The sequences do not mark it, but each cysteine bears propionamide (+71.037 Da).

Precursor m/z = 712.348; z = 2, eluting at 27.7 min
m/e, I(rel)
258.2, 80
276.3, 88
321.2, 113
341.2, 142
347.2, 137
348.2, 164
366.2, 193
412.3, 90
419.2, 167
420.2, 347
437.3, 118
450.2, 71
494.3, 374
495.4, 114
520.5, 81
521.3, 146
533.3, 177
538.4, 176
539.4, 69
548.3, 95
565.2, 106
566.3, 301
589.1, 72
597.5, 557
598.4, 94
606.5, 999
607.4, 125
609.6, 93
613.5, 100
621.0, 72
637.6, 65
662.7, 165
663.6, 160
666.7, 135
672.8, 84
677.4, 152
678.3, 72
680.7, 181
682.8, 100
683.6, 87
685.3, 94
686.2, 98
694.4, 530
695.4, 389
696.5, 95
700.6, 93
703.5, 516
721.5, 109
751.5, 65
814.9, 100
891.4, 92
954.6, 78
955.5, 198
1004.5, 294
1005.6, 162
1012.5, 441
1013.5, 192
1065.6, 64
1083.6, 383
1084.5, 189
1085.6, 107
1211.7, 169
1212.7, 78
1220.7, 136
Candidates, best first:
  VIQAGSM[Oxidation]GMISEGK: 98%
Elemental formula: C58H102N16O21S2
Theoretical neutral mass: 1422.6847 Da
Share of listed intensity explained: 44%
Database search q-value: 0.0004
Observed mass: 1422.681 Da
Residues the ladder does not order: V1-I2, S6-M7, G8-M9, S11-E12, G13-K14
Identified fragments: y12 2+ (606.5); y12-H2O 2+ (597.5); y10 (1012.5); y11 (1083.6); y4 (420.2); b10 (1004.5); y9 (955.5); y10 M+1 (1013.5); y11 M+1 (1084.5); y5 (533.3); b6-H2O (538.4); y12 (1211.7); b10 M+1 (1005.6); b3 (341.2); b12 (1220.7); y7 (721.5); b9 (891.4); b4 (412.3); y12 M+1 (1212.7); y11-H2O (1065.6)

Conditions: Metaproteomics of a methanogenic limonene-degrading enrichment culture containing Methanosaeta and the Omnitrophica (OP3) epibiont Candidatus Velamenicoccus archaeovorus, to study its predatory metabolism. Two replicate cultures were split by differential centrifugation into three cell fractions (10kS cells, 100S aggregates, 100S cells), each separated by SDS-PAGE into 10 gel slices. Differential ultracentrifugation (10 000 S and 100 S), protein extraction, SDS-PAGE with 10 slices per lane, in-gel trypsin digestion, C18 ZipTip cleanup, Easy-nLC II nano-HPLC with LTQ Orbitrap Velos MS/MS. Sample details: run type: fraction series; organism: Methanosaeta and Candidatus Velamenicoccus archaeovorus (enrichment culture); material: cells; medium: methanogenic medium with limonene as carbon source; extract: 10 000 S pellet (10kS cells); fraction: gel slice 02. Proteolytic enzyme: trypsin. Recorded with CID fragmentation (instrument: LTQ Orbitrap Velos). Fragment tolerance: 0.5 m/z.